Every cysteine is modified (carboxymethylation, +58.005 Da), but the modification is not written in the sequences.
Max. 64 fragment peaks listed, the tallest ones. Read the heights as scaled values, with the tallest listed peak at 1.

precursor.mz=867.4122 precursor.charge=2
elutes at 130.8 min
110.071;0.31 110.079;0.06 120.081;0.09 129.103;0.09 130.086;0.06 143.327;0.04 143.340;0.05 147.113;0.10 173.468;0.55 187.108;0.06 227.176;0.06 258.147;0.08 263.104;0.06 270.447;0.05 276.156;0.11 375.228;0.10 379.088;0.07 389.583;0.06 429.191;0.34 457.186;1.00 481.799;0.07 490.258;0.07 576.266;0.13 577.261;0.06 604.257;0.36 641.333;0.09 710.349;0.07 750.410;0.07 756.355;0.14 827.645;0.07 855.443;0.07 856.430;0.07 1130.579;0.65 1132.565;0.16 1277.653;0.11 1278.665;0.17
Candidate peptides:
* [+27.9949]-SFGHFPGPEFLDVEK	more likely than not
* S[+27.9949]FGHFPGPEFLDVEK	less likely
These differ only in where the modification sits.
Source protein: Rho GTPase-activating protein 12 (ARHGAP12, Q8IWW6)
Position in protein: 176-190
Organism: Homo sapiens
Observed mass: 1732.810 Da
Fragment annotation for the leading candidate: 110.071 imm(H), 120.081 imm(F), 129.103 y_1-H2O, 130.086 y_1-NH3, 147.113 y_1, 258.147 y_2-H2O, 263.104 b_2, 276.156 y_2, 375.228 y_3, 429.191 a_4, 457.186 b_4, 490.258 y_4, 604.257 b_5, 641.333 internal-PGPEFL, 750.410 y_6, 1130.579 y_10, 1277.653 y_11, 1278.665 y_11 isotope

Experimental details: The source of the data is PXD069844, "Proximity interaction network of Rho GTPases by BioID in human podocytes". organism=Homo sapiens. Sample conditions: material: immortalized podocytes, streptavidin pulldown; treatment: BioID bait Rac1; genotype: nucleotide-free mutant. The protein sample was treated with trypsin for digestion. Spectra from Orbitrap Fusion.